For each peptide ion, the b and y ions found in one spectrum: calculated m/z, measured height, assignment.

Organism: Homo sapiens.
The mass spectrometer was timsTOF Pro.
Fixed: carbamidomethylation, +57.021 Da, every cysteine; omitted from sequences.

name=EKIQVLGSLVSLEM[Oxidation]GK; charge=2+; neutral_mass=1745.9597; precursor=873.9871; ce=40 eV
# m/z|I(rel)|Annotation
351.170|814|y3
371.229|999|b3
480.212|876|y4
499.287|974|b4
593.296|740|y5
598.356|863|b5
680.328|321|y6
711.440|345|b6
779.397|456|y7
892.481|136|y8
968.578|370|b9
1036.534|579|y10
1067.646|493|b10
1149.618|913|y11
1248.687|259|y12
1267.762|432|b12
1376.745|136|y13

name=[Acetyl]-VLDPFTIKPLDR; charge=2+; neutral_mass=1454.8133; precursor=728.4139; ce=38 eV
# m/z|I(rel)|Annotation
255.170|165|b2
290.146|193|y2
370.197|564|b3
403.230|239|y3
467.250|110|b4
500.283|717|y4
614.318|120|b5
628.378|999|y5
715.366|190|b6
741.462|325|y6
842.509|392|y7
989.578|215|y8
1086.631|233|y9
1201.658|116|y10
1281.709|64|b11
1314.742|46|y11

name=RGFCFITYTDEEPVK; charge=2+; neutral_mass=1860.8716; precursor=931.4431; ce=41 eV
# m/z|I(rel)|Annotation
343.234|833|y3
472.277|777|y4
521.229|577|b4
601.319|633|y5
668.297|411|b5
716.346|511|y6
781.381|999|b6
817.394|289|y7
882.429|111|b7
980.457|611|y8
1045.492|255|b8
1081.505|389|y9
1146.540|444|b9
1194.589|544|y10
1261.567|111|b10
1519.652|566|b12

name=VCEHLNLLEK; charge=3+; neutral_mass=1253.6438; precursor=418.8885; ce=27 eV
# m/z|I(rel)|Annotation
260.106|932|b2
276.155|573|y2
433.758|999|y7++
490.255|292|b8++
526.208|618|b4
729.451|247|y6
753.335|303|b6
866.509|460|y7

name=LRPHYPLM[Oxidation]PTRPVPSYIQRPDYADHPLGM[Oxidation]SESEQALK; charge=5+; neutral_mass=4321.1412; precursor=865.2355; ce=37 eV
# m/z|I(rel)|Annotation
331.234|575|y3
459.293|366|y4
588.335|220|y5
604.795|220|y11++
653.321|999|y12++
675.367|115|y6
779.364|52|y14++
877.504|199|b7
891.442|199|y8
961.509|486|b16++
1002.454|309|y18++
1038.477|146|y9
1095.499|136|y10
1305.635|52|y12

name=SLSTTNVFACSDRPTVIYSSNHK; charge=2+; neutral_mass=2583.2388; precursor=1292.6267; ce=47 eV
# m/z|I(rel)|Annotation
485.247|671|y4
735.342|999|y6
848.426|718|y7
921.468|156|b9
1145.595|406|y10

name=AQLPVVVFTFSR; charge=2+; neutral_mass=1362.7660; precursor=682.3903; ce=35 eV
# m/z|I(rel)|Annotation
313.187|481|b3
409.219|124|y3
410.240|189|b4
509.308|285|b5
510.267|108|y4
608.377|104|b6
657.336|630|y5
756.404|381|y6
855.472|779|y7
954.541|116|y8
955.561|229|b9
1051.594|999|y9
1164.678|217|y10

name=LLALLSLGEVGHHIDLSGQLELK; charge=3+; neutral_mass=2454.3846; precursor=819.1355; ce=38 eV
# m/z|I(rel)|Annotation
227.175|233|b2
260.197|344|y2
298.213|999|b3
389.239|41|y3
411.297|524|b4
502.324|143|y4
524.381|209|b5
611.413|242|b6
630.382|246|y5
687.404|233|y6
695.378|381|y12++
723.889|270|y13++
724.497|184|b7
773.423|53|y14++
774.436|90|y7
841.485|111|b16++
866.455|291|y16++
887.520|106|y8
922.997|426|y17++
966.513|561|y18++
1002.547|176|y9
1023.055|540|y19++
1079.597|184|y20++
1098.605|168|b21++
1115.115|610|y21++
1115.631|201|y10
1171.658|45|y22++
1252.690|209|y11

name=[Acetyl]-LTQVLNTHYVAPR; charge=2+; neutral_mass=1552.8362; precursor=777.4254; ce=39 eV
# m/z|I(rel)|Annotation
257.150|490|b2
272.172|559|y2
343.209|776|y3
385.208|869|b3
442.277|614|y4
484.277|757|b4
597.361|217|b5
605.341|298|y5
742.399|391|y6
812.451|379|b7
843.447|999|y7
949.510|335|b8
957.490|571|y8
1070.574|502|y9
1112.573|217|b9
1169.643|316|y10
1211.642|149|b10
1282.679|68|b11
1297.701|68|y11

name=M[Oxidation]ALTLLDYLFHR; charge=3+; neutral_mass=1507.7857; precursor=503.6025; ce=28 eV
# m/z|I(rel)|Annotation
312.178|368|y2
332.164|320|b3
368.200|333|y5++
425.714|210|y6++
433.212|263|b4
459.246|999|y3
482.256|447|y7++
538.798|311|y8++
546.296|158|b5
572.330|521|y4
645.864|294|y10++
659.380|202|b6
735.394|219|y5
774.407|237|b7
850.421|372|y6
963.505|285|y7
1076.589|101|y8
1177.636|206|y9

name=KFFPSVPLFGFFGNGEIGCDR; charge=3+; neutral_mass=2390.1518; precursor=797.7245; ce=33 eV
# m/z|I(rel)|Annotation
276.171|204|b2
290.146|392|y2
402.226|331|b7++
423.239|168|b3
450.177|306|y3
460.698|403|y8++
489.209|377|y9++
507.198|530|y4
560.813|560|b10++
562.743|474|y10++
607.324|280|b5
620.282|392|y5
634.347|229|b11++
636.277|347|y11++
664.788|372|y12++
706.392|999|b6
707.882|250|b12++
736.392|362|b13++
738.322|209|y13++
749.325|321|y6
793.414|535|b14++
794.864|178|y14++
803.445|117|b7
806.346|606|y7
843.391|255|y15++
886.446|285|b16++
916.529|255|b8
920.389|209|y8
971.499|143|b18++
977.411|392|y9
984.967|326|y18++
1051.514|296|b19++
1058.501|296|y19++
1063.598|520|b9
1109.027|219|b20++
1120.619|403|b10
1124.479|143|y10
1267.687|56|b11
1271.547|280|y11
1328.569|56|y12
1475.637|153|y13